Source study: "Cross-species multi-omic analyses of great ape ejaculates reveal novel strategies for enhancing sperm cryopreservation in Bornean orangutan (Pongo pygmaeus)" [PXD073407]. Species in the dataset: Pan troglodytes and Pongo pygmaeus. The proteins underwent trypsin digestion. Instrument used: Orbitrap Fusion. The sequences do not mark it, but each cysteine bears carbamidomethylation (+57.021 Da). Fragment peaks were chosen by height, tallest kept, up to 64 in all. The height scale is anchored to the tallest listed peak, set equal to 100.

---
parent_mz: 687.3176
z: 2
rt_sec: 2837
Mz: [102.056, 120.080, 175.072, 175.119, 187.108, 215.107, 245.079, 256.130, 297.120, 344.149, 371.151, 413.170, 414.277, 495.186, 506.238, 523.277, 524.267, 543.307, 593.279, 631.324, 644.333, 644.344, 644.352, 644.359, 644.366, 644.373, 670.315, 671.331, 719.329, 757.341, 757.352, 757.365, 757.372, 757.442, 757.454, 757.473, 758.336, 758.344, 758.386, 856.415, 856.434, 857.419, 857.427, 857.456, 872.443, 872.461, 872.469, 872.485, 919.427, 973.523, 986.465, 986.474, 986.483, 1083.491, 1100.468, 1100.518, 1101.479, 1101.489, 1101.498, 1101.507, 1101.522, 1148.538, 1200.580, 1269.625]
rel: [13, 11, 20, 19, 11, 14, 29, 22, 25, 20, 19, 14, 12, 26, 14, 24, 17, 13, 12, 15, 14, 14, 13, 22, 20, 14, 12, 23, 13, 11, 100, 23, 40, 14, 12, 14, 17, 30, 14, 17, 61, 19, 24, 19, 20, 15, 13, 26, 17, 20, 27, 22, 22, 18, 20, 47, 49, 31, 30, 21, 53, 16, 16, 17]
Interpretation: SSVDEVSFYANR
How sure: good, 90%
Other candidates: none close
Chemical formula: C59H88N16O22
Monoisotopic mass: 1372.6259 Da
Mass error: -3.8 ppm
Intensity explained: 13%
Bonds covered: 4 of 11
Measured neutral mass: 1372.621 Da
Residues the ladder does not order: V3-E5, S7-N11
Interpreted peaks:
ion	m/z
Imm-E	102.056
Imm-F	120.080
b2	175.072
y1	175.119
b3-H2O	256.130
y4-NH3	506.238
y6	757.365
y7	856.434